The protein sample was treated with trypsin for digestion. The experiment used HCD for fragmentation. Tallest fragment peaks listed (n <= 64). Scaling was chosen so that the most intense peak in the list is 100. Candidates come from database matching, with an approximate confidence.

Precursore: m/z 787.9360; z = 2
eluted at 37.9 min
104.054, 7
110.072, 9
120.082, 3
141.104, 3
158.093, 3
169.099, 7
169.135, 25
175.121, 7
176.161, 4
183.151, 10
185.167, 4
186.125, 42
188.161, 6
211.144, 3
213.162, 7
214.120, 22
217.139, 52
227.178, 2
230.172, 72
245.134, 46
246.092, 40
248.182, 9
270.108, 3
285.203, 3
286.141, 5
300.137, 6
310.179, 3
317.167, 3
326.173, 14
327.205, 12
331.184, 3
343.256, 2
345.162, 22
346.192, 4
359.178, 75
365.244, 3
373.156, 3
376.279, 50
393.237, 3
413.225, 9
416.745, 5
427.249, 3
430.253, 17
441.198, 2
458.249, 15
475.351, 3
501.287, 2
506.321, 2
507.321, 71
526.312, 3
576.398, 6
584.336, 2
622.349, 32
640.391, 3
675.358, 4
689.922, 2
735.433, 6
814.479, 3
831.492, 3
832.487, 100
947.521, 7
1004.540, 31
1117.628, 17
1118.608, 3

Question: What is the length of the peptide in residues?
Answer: 12 residues.

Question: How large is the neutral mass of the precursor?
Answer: 1573.857 Da, found by subtracting 1.00728 from the m/z and multiplying the difference by 2.

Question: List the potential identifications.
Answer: IMNVLGDPIDMK[TMT6plex] (0.99)

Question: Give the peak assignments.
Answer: 832.487 [y5+], 359.178 [b3+], 230.172 [tag ion], 507.321 [y2+], 217.139 [a2+], 376.279 [y1+], 245.134 [b2+], 186.125 [internal NV-CO], 246.092 [internal MN], 622.349 [y3+], 1004.540 [y7+], 345.162 [internal MNV], 214.120 [internal NV], 430.253 [a4+], 1117.628 [y8+], 458.249 [b4+], 326.173 [internal DPI], 327.205 [internal NVL], 183.151 [internal PI-CO], 104.054 [immonium M], 947.521 [y6+], 213.162 [internal VL], 735.433 [y4+], 286.141 [internal LGD], 185.167 [internal VL-CO], 211.144 [internal PI], 814.479 [y5-H2O+], 331.184 [a3+]

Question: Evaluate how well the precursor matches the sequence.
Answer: Calculation gives m/z 787.9278, hence an error of +10.4 ppm.

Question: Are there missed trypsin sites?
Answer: Zero.